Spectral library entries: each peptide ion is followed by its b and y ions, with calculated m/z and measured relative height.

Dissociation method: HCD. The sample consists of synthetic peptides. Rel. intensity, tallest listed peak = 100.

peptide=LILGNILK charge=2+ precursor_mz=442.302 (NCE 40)
m=147.113;h=35 <y1> / m=227.175;h=51 <b2> / m=244.166;h=3 <y4++> / m=260.197;h=56 <y2> / m=373.281;h=15 <y3> / m=487.324;h=8 <y4> /
m=511.324;h=15 <b5> / m=544.345;h=50 <y5> / m=657.429;h=100 <y6> / m=770.513;h=13 <y7>

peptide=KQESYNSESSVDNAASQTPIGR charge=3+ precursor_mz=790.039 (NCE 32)
m=175.119;h=10 <y1> / m=221.642;h=3 <y4++> / m=232.140;h=20 <y2> / m=257.161;h=3 <b2> / m=336.195;h=2 <y6++> / m=345.224;h=3 <y3> /
m=386.203;h=8 <b3> / m=442.277;h=79 <y4> / m=473.235;h=4 <b4> / m=483.712;h=6 <b8++> / m=543.325;h=56 <y5> / m=620.278;h=3 <b11++> /
m=636.299;h=12 <b5> / m=671.383;h=27 <y6> / m=677.792;h=5 <b12++> / m=734.813;h=3 <b13++> / m=750.342;h=15 <b6> / m=758.416;h=100 <y7> /
m=770.332;h=34 <b14++> / m=829.453;h=100 <y8> / m=837.374;h=9 <b7> / m=900.490;h=24 <y9> / m=966.416;h=19 <b8> / m=1014.533;h=21 <y10> /
m=1053.448;h=12 <b9> / m=1120.507;h=4 <y21++> / m=1129.560;h=37 <y11> / m=1140.480;h=13 <b10> / m=1228.628;h=4 <y12> / m=1239.549;h=12 <b11> /
m=1354.576;h=13 <b12>

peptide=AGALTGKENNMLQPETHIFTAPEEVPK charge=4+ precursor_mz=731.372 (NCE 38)
m=129.066;h=20 <b2> / m=147.113;h=18 <y1> / m=200.103;h=33 <b3> / m=244.166;h=100 <y2> / m=313.187;h=6 <b4> / m=343.234;h=8 <y3> /
m=349.690;h=3 <y6++> / m=414.235;h=4 <b5> / m=421.722;h=1 <b9++> / m=471.256;h=1 <b6> / m=472.277;h=3 <y4> / m=478.743;h=6 <b10++> /
m=544.264;h=3 <b11++> / m=598.293;h=2 <b17+++> / m=601.319;h=1 <y5> / m=634.338;h=3 <y11++> / m=684.862;h=1 <y12++> / m=698.372;h=12 <y6> /
m=728.394;h=3 <b8> / m=732.365;h=7 <y19+++> / m=769.409;h=4 <y7> / m=797.909;h=6 <y14++> / m=828.406;h=3 <b16++> / m=842.437;h=5 <b9> /
m=870.457;h=5 <y8> / m=918.481;h=2 <y16++> / m=956.480;h=11 <b10> / m=1017.525;h=11 <y9> / m=1087.520;h=3 <b11> / m=1130.609;h=4 <y10> /
m=1200.604;h=1 <b12> / m=1267.668;h=2 <y11> / m=1368.716;h=1 <y12> / m=1594.811;h=2 <y14>

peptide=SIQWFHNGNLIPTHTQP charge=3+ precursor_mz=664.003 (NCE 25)
m=116.071;h=23 <y1> / m=201.123;h=14 <b2> / m=340.672;h=13 <y6++> / m=542.752;h=23 <b9++> / m=599.294;h=37 <b10++> / m=680.336;h=100 <y6> /
m=793.420;h=10 <y7> / m=831.413;h=16 <y14++> / m=895.442;h=27 <y15++> / m=937.968;h=11 <b16++> / m=1084.496;h=10 <b9> / m=1197.580;h=27 <b10>

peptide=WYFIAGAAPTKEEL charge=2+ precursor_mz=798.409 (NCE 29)
m=132.102;h=7 <y1> / m=350.150;h=100 <b2> / m=497.218;h=70 <b3> / m=518.282;h=16 <y4> / m=610.302;h=8 <b4> / m=619.330;h=4 <y5> /
m=668.340;h=2 <b12++> / m=681.340;h=7 <b5> / m=716.383;h=81 <y6> / m=738.361;h=3 <b6> / m=787.420;h=32 <y7> / m=809.398;h=5 <b7> /
m=858.457;h=9 <y8> / m=880.435;h=5 <b8> / m=915.478;h=56 <y9> / m=986.515;h=70 <y10> / m=1099.599;h=25 <y11> / m=1246.668;h=39 <y12> /
m=1335.673;h=5 <b12> / m=1409.731;h=6 <y13> / m=1464.716;h=4 <b13>

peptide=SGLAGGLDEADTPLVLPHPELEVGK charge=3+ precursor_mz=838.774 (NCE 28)
m=147.113;h=10 <y1> / m=204.134;h=16 <y2> / m=258.145;h=73 <b3> / m=303.203;h=14 <y3> / m=329.182;h=37 <b4> / m=386.203;h=14 <b5> /
m=443.225;h=13 <b6> / m=454.745;h=8 <y8++> / m=503.272;h=17 <y9++> / m=556.309;h=26 <b7> / m=559.814;h=17 <y10++> / m=671.336;h=14 <b8> /
m=714.417;h=53 <y13++> / m=764.940;h=25 <y14++> / m=771.425;h=31 <y7> / m=822.454;h=27 <y15++> / m=857.972;h=31 <y16++> / m=908.484;h=12 <y8> /
m=922.494;h=29 <y17++> / m=980.007;h=74 <y18++> / m=1005.536;h=76 <y9> / m=1036.549;h=57 <y19++> / m=1065.060;h=36 <y20++> / m=1087.490;h=12 <b12> /
m=1093.571;h=100 <y21++> / m=1118.620;h=28 <y10> / m=1129.089;h=40 <y22++> / m=1427.826;h=21 <y13>

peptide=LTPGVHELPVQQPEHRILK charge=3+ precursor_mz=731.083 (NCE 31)
m=147.113;h=15 <y1> / m=187.144;h=34 <y3++> / m=215.139;h=30 <b2> / m=260.197;h=4 <y2> / m=333.724;h=3 <y5++> / m=446.772;h=26 <y7++> /
m=529.382;h=3 <y4> / m=574.830;h=4 <y9++> / m=605.341;h=9 <b6> / m=666.441;h=18 <y5> / m=672.891;h=19 <y11++> / m=729.433;h=17 <y12++> /
m=793.954;h=19 <y13++> / m=795.484;h=9 <y6> / m=847.467;h=8 <b8> / m=862.484;h=37 <y14++> / m=892.536;h=100 <y7> / m=912.018;h=3 <y15++> /
m=940.529;h=10 <y16++> / m=989.055;h=54 <y17++> / m=1020.595;h=16 <y8> / m=1043.588;h=3 <b10> / m=1148.653;h=9 <y9> / m=1344.775;h=11 <y11>

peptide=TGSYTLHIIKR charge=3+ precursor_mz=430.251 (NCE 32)
m=159.076;h=66 <b2> / m=175.119;h=67 <y1> / m=246.108;h=5 <b3> / m=265.195;h=9 <y4++> / m=303.214;h=16 <y2> / m=333.724;h=64 <y5++> /
m=390.266;h=27 <y6++> / m=409.172;h=9 <b4> / m=416.298;h=51 <y3> / m=440.790;h=68 <y7++> / m=522.322;h=51 <y8++> / m=529.382;h=85 <y4> /
m=565.838;h=86 <y9++> / m=594.348;h=100 <y10++> / m=666.441;h=86 <y5> / m=779.525;h=38 <y6> / m=880.573;h=36 <y7>

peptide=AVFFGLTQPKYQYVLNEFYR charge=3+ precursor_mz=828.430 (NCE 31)
m=171.113;h=63 <b2> / m=175.119;h=12 <y1> / m=318.181;h=55 <b3> / m=338.182;h=7 <y2> / m=421.214;h=2 <y6++> / m=465.250;h=10 <b4> /
m=485.251;h=16 <y3> / m=522.271;h=7 <b5> / m=614.293;h=15 <y4> / m=635.355;h=8 <b6> / m=728.336;h=53 <y5> / m=736.403;h=4 <b7> /
m=761.888;h=5 <y11++> / m=810.414;h=86 <y12++> / m=841.420;h=70 <y6> / m=864.461;h=4 <b8> / m=874.444;h=6 <y13++> / m=924.968;h=35 <y14++> /
m=935.499;h=4 <b16++> / m=940.489;h=32 <y7> / m=981.510;h=15 <y15++> / m=1010.020;h=100 <y16++> / m=1083.555;h=60 <y17++> / m=1103.552;h=36 <y8> /
m=1157.089;h=49 <y18++> / m=1231.611;h=20 <y9> / m=1380.731;h=4 <b12> / m=1394.674;h=25 <y10> / m=1522.769;h=3 <y11> / m=1619.822;h=31 <y12>

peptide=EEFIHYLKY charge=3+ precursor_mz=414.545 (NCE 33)
m=182.081;h=76 <y1> / m=259.092;h=4 <b2> / m=310.176;h=60 <y2> / m=362.195;h=100 <y5++> / m=406.161;h=1 <b3> / m=418.737;h=34 <y6++> /
m=423.260;h=27 <y3> / m=492.271;h=13 <y7++> / m=586.324;h=39 <y4> / m=723.382;h=41 <y5> / m=836.466;h=6 <y6>

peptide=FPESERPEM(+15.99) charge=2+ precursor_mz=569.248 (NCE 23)
m=166.053;h=9 <y1> / m=245.128;h=10 <b2> / m=295.096;h=1 <y2> / m=374.171;h=6 <b3> / m=392.149;h=5 <y3> / m=447.187;h=2 <y7++> /
m=461.203;h=2 <b4> / m=495.713;h=100 <y8++> / m=548.250;h=4 <y4> / m=590.246;h=1 <b5> / m=677.292;h=4 <y5> / m=746.347;h=4 <b6> /
m=764.324;h=15 <y6> / m=843.400;h=1 <b7> / m=893.367;h=27 <y7> / m=972.442;h=6 <b8> / m=990.420;h=7 <y8>

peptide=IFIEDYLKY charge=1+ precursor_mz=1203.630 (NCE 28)
m=261.160;h=27 <b2> / m=310.176;h=23 <y2> / m=374.244;h=14 <b3> / m=423.260;h=11 <y3> / m=503.286;h=10 <b4> / m=586.324;h=21 <y4> /
m=618.313;h=43 <b5> / m=701.350;h=18 <y5> / m=781.377;h=100 <b6> / m=830.393;h=15 <y6> / m=894.461;h=34 <b7> / m=943.477;h=9 <y7> /
m=1022.556;h=11 <b8> / m=1090.546;h=4 <y8>

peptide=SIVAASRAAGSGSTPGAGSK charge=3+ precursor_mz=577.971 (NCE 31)
m=147.113;h=2 <y1> / m=201.123;h=33 <b2> / m=234.145;h=1 <y2> / m=258.642;h=2 <y6++> / m=291.166;h=2 <y3> / m=300.192;h=10 <b3> /
m=309.166;h=1 <y7++> / m=362.203;h=1 <y4> / m=371.229;h=2 <b4> / m=378.722;h=1 <b8++> / m=419.225;h=1 <y5> / m=516.278;h=16 <y6> /
m=524.257;h=1 <y13++> / m=602.307;h=2 <y14++> / m=617.325;h=2 <y7> / m=645.823;h=8 <y15++> / m=681.342;h=33 <y16++> / m=685.399;h=1 <b7> /
m=704.357;h=2 <y8> / m=716.861;h=71 <y17++> / m=756.436;h=1 <b8> / m=761.379;h=3 <y9> / m=766.395;h=100 <y18++> / m=827.473;h=1 <b9> /
m=848.411;h=1 <y10> / m=884.495;h=1 <b10> / m=905.432;h=3 <y11>